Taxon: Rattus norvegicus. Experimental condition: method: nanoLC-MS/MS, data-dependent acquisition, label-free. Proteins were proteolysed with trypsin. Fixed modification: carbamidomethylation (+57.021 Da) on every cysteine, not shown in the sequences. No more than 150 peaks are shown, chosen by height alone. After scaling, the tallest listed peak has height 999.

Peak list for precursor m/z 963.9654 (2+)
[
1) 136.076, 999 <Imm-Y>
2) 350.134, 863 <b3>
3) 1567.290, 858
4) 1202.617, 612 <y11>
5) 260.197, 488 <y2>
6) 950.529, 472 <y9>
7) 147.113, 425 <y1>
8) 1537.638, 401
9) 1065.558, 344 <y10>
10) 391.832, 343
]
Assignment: GEYFVEHDGGNTFTILK [0.90]
Mods: none
Theoretical neutral mass: 1925.9159 Da
Precursor error: +0.2 ppm
Matched intensity: 72%
Bond coverage: 6 of 16
Source protein: RCG31930 (Mup4, A0A8I6A4R9)
Stretches of unproven order: G1-Y3, F4-E6, G9-I15